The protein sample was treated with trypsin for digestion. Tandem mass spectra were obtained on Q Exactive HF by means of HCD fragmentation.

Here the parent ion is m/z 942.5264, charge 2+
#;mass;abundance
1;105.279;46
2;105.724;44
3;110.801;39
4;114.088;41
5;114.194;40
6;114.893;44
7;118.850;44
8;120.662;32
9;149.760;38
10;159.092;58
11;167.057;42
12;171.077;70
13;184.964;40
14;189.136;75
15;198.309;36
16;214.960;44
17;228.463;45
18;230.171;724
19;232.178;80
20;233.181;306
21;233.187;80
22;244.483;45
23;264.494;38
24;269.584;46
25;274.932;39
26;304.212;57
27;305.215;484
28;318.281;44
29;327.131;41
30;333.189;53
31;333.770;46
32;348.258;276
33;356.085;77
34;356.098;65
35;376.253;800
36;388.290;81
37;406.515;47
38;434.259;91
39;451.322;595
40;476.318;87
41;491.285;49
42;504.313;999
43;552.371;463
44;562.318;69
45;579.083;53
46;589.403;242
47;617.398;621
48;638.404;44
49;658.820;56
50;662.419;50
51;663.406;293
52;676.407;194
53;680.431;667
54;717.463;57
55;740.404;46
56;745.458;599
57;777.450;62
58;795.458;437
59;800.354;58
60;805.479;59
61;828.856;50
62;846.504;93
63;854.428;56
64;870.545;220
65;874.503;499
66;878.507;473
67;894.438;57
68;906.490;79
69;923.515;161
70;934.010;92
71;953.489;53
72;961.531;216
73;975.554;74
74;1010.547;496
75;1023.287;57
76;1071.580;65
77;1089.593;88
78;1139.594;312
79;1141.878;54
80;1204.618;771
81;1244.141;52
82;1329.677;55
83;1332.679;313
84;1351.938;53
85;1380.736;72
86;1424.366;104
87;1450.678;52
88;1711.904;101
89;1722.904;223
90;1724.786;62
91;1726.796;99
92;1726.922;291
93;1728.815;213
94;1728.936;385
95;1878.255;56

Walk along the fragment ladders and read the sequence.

The precursor at m/z 942.5264, charge 2+, has a neutral mass of 1883.038 Da.

Starting from water plus a proton (19.018), the y series reads from the C-terminus:
y1 451.322: +432.304 = K(+304.21)
y2 552.371: +101.049 = T
y3 680.431: +128.060 = Q
y4 795.458: +115.027 = D
y5 923.515: +128.057 = Q
y6 1010.547: +87.032 = S
y7 1139.594: +129.047 = E
y9 1380.736: +241.142 = possibly L/I + Q
MH+ - last y ion: 503.31 = possibly A + Q, after taking off the terminal +304.21

b ions read from the N-terminal end; the starting point is a proton (1.007):
b1 376.253: +375.246 = A with the terminal +304.21
b2 504.313: +128.060 = Q
b3 617.398: +113.085 = L/I
b4 745.458: +128.060 = Q
b5 874.503: +129.045 = E
b6 961.531: +87.028 = S
b7 1089.593: +128.062 = Q
b8 1204.618: +115.025 = D
b9 1332.679: +128.061 = Q
MH+ less water exceeds the last b ion by 533.36, corresponding to possibly K(+304.21) + T

(tmtpro)-AQLQESQDQTK(tmtpro) is the matched peptide, and its calculated mass is 1883.025 Da. These steps cannot tell L from I.

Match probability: 0.99
Ion assignments: 305.215: whole tag | 348.258: a1 | 376.253: b1 | 451.322: y1 | 476.318: a2 | 504.313: b2 | 552.371: y2 | 589.403: a3 | 617.398: b3 | 662.419: y3-H2O | 663.406: y3-NH3 | 680.431: y3 | 717.463: a4 | 745.458: b4 | 777.450: y4-H2O | 795.458: y4 | 846.504: a5 | 874.503: b5 | 906.490: y5-NH3 | 923.515: y5 | 934.010: parent-NH3++ | 961.531: b6 | 1010.547: y6 | 1071.580: b7-H2O | 1089.593: b7 | 1139.594: y7 | 1204.618: b8 | 1332.679: b9 | 1380.736: y9